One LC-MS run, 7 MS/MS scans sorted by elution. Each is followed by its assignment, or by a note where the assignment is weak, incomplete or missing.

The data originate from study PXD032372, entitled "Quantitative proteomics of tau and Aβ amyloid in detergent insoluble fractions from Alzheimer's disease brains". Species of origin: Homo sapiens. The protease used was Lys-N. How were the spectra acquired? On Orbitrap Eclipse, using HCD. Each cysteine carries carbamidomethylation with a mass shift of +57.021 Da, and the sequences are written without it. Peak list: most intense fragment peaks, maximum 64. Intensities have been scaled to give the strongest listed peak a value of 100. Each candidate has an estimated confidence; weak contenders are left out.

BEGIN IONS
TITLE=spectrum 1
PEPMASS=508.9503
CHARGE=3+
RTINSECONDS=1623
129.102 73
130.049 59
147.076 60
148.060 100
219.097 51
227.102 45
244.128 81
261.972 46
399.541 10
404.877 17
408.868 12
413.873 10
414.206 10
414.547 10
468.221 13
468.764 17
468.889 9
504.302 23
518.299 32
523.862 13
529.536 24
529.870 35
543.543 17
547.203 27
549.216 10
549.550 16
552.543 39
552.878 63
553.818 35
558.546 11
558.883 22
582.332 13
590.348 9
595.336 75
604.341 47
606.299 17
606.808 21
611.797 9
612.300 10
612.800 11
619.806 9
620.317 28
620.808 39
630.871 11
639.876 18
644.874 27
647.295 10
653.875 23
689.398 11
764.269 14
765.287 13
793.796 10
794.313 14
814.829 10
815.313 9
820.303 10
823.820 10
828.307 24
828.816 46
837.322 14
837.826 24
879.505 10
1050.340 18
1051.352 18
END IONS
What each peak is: 148.060: y1, 219.097: y2, 879.505: b8, 468.764: b9++, 518.299: b10++, 553.818: b11++, 604.341: b12++, 653.875: b13++, 689.398: b14++, 130.049: y1-H2O, 595.336: b12-H2O++, 644.874: b13-H2O++
Ranked matches:
1. KTKEGVVHGVATVAE - 99%

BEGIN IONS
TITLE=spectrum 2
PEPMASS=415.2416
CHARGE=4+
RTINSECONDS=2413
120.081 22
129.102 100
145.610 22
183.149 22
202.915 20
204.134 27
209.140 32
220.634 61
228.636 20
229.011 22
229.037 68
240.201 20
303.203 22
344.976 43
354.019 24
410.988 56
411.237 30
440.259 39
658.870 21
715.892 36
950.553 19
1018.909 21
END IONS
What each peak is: 204.134: y2, 303.203: y3, 440.259: y4, 220.634: y4++, 658.870: y11++, 715.892: y12++, 950.553: b8-H2O, 410.988: parent-NH3++++, 411.237: parent-NH3++++ isotope
Ranked matches:
1. KVNEVERLIHHVKG - 90%

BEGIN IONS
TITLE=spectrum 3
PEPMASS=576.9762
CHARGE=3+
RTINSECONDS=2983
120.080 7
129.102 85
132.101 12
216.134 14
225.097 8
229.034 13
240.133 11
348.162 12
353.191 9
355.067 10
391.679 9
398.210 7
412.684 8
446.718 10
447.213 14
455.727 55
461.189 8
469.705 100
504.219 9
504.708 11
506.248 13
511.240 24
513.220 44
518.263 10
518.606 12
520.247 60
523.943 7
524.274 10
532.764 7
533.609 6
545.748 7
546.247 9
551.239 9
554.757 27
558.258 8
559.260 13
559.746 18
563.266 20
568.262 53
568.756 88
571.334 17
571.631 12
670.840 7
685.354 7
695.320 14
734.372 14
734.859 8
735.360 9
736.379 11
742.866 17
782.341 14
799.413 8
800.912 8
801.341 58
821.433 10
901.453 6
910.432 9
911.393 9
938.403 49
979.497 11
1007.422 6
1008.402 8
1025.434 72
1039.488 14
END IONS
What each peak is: 132.101: y1, 736.379: y12++, 800.912: y13++, 685.354: b11++, 742.866: b12++, 799.413: b13++, 240.133: b2-H2O, 120.080: imm. F
Ranked matches:
1. KEAEKELHEKFDLL - 90%

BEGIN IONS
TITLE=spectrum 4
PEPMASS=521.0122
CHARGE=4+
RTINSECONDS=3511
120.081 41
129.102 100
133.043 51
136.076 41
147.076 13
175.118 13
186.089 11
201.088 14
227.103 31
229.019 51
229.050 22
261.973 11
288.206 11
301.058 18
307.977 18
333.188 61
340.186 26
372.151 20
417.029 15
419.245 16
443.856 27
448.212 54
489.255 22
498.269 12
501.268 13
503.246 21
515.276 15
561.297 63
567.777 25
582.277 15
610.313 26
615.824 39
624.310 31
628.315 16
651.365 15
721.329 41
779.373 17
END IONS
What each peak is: 175.118: y1, 333.188: y3, 448.212: y4, 561.297: y5, 721.329: y6, 503.246: b8++, 567.777: b9++, 624.310: b10++, 582.277: b5-NH3, 133.043: imm. C(cam), 136.076: imm. Y
Ranked matches:
1. KNLNEKDYELLCLDGTR - 99%

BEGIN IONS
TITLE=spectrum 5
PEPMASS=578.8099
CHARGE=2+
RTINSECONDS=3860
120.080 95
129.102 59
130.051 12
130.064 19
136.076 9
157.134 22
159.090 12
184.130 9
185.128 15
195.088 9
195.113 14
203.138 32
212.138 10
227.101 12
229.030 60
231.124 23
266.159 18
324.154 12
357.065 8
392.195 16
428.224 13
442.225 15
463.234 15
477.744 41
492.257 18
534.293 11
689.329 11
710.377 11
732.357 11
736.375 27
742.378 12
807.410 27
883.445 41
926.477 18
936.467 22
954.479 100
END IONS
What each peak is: 203.138: y2, 266.159: b2, 492.257: b4, 736.375: b6, 883.445: b7, 442.225: b7++, 954.479: b8, 477.744: b8++, 185.128: y2-H2O, 936.467: b8-H2O, 227.101: int(PE), 324.154: int(PEP), 392.195: int(PFF), 463.234: int(PFFA), 689.329: int(PEPFFA), 120.080: imm. F
Ranked matches:
1. KHPEPFFALA - 99%

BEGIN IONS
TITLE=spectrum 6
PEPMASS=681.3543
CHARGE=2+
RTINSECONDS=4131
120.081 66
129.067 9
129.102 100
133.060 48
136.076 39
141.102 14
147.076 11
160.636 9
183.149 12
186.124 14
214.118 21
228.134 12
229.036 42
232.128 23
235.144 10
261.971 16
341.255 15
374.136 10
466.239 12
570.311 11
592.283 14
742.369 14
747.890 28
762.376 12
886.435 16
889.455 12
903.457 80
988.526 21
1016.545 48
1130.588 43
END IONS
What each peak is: 133.060: y1, 232.128: y2, 341.255: b3, 903.457: b8, 1016.545: b9, 1130.588: b10, 214.118: y2-H2O, 886.435: b8-NH3, 228.134: int(NI), 120.081: imm. F
Ranked matches:
1. KIVFEDGNINVN - 90%

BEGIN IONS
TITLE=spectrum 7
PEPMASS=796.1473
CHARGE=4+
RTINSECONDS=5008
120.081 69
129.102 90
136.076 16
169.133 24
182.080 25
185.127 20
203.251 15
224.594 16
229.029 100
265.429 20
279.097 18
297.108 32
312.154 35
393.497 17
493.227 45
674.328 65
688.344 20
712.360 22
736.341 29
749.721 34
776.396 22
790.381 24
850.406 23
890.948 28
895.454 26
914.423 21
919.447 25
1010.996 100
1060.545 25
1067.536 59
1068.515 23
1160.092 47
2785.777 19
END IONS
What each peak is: 182.080: y1, 297.108: y2, 493.227: y4, 1010.996: b18++, 674.328: b18+++, 1067.536: b19++, 749.721: b20+++, 279.097: y2-H2O, 312.154: int(PVD), 136.076: imm. Y
Ranked matches:
1. KVTQREHSSEHVTESVADLLALEEPVDY - 60%